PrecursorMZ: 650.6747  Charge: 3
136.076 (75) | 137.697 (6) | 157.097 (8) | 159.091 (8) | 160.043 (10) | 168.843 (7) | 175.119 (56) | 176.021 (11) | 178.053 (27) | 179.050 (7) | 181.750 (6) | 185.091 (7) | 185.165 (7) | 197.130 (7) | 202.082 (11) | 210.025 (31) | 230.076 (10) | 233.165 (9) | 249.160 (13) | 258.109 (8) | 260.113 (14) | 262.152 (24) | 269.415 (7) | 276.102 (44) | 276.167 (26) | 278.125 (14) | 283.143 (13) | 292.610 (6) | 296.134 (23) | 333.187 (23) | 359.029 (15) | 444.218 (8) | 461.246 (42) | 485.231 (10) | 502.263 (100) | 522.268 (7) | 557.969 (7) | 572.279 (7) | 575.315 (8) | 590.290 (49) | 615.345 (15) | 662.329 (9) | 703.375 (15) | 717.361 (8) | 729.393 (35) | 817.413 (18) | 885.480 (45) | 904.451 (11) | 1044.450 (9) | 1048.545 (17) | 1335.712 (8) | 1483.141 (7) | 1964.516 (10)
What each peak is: none
Candidate sequences: unidentified
Observed mass: 1949.002 Da

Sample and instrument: The study covers Leishmania tarentolae and Trypanosoma cruzi cruzi. The mass spectrometer used for acquisition was Q Exactive.